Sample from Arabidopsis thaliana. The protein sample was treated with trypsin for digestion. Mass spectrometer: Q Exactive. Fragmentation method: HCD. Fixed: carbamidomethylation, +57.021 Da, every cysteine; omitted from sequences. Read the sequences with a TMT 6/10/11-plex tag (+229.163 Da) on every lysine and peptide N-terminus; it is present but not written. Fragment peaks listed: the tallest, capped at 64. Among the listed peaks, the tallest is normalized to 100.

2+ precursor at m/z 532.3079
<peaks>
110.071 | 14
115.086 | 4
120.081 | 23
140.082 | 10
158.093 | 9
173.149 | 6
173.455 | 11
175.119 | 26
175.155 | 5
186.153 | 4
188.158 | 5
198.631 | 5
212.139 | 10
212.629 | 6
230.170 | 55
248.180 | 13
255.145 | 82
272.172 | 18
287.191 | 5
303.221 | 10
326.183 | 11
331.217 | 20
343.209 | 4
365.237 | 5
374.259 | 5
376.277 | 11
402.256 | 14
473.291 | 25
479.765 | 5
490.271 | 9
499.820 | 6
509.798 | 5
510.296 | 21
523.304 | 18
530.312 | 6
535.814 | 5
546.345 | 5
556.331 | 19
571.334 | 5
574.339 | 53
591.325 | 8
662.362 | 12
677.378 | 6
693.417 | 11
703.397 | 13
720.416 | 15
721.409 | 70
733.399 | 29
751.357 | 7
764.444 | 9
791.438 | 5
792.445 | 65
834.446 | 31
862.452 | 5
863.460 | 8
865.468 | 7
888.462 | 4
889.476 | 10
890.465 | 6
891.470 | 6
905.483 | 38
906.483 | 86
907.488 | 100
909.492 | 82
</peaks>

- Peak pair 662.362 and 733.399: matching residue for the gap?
  The gap is 71.037, which matches alanine (A), residue mass 71.037.

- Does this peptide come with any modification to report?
  No, nothing to report.

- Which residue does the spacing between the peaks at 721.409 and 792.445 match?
  The gap equals 71.036 and corresponds to alanine (A), which has a residue mass of 71.037.

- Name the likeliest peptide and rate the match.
  TAATFAPR, probability 0.99

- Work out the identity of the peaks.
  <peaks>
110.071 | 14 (?)
115.086 | 4 (?)
120.081 | 23 (imm(F))
140.082 | 10 (?)
158.093 | 9 (y1-NH3)
173.149 | 6 (?)
173.455 | 11 (?)
175.119 | 26 (y1)
175.155 | 5 (?)
186.153 | 4 (?)
188.158 | 5 (?)
198.631 | 5 (?)
212.139 | 10 (?)
212.629 | 6 (?)
230.170 | 55 (intact tag)
248.180 | 13 (?)
255.145 | 82 (y2-NH3)
272.172 | 18 (y2)
287.191 | 5 (?)
303.221 | 10 (a1)
326.183 | 11 (y3-NH3)
331.217 | 20 (b1)
343.209 | 4 (y3)
365.237 | 5 (?)
374.259 | 5 (a2)
376.277 | 11 (?)
402.256 | 14 (b2)
473.291 | 25 (b3)
479.765 | 5 (?)
490.271 | 9 (?)
499.820 | 6 (?)
509.798 | 5 (?)
510.296 | 21 (?)
523.304 | 18 (prec-H2O++)
530.312 | 6 (?)
535.814 | 5 (?)
546.345 | 5 (a4)
556.331 | 19 (b4-H2O)
571.334 | 5 (?)
574.339 | 53 (b4)
591.325 | 8 (y5)
662.362 | 12 (y6)
677.378 | 6 (?)
693.417 | 11 (a5)
703.397 | 13 (b5-H2O)
720.416 | 15 (?)
721.409 | 70 (b5)
733.399 | 29 (y7)
751.357 | 7 (?)
764.444 | 9 (?)
791.438 | 5 (?)
792.445 | 65 (b6)
834.446 | 31 (?)
862.452 | 5 (?)
863.460 | 8 (?)
865.468 | 7 (?)
888.462 | 4 (?)
889.476 | 10 (?)
890.465 | 6 (?)
891.470 | 6 (?)
905.483 | 38 (?)
906.483 | 86 (?)
907.488 | 100 (?)
909.492 | 82 (?)
</peaks>

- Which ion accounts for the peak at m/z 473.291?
  It is b3 at m/z 473.291: the first 3 residues (TAA), charge 1+.

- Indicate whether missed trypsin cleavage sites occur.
  No missed cleavages.

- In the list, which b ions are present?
  b1, b2, b3, b4, b5 and b6.